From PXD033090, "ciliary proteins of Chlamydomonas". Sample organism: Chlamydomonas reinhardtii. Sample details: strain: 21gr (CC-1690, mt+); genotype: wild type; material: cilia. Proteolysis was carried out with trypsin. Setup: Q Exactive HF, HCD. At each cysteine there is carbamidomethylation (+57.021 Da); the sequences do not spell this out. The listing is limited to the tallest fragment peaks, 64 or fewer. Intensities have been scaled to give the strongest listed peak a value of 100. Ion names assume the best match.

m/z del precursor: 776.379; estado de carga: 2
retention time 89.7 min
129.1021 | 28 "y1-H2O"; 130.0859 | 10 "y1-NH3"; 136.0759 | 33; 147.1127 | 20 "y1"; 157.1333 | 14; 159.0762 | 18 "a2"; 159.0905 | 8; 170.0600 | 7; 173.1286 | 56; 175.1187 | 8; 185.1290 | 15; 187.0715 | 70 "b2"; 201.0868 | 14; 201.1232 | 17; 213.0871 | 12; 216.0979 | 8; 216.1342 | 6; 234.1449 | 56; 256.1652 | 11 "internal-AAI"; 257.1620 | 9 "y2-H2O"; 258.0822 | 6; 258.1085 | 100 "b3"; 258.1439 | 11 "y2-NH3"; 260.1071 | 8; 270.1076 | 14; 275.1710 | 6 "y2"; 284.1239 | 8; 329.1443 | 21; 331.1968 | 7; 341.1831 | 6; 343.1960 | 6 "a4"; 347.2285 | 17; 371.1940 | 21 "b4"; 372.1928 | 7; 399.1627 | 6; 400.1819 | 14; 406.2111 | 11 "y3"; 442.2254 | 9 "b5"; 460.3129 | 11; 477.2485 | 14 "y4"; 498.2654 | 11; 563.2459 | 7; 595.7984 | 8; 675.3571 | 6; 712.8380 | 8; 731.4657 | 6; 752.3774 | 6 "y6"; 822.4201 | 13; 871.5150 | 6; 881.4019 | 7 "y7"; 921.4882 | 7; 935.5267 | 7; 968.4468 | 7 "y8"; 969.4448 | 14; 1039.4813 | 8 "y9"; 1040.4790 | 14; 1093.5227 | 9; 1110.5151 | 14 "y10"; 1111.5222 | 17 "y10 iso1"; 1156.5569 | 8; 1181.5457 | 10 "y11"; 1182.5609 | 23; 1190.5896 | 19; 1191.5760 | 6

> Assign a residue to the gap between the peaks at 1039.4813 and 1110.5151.
Observed difference: 71.0338. Matching residue: alanine (A). Residue mass: 71.0371.

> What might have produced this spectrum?
DAAIAAASEQFAMQK [99%]

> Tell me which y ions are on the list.
y1, y2, y3, y4, y6, y7, y8, y9, y10 and y11.

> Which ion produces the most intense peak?
At m/z 258.1085 the ion is b3, which denotes the first 3 residues (DAA), charge 1+.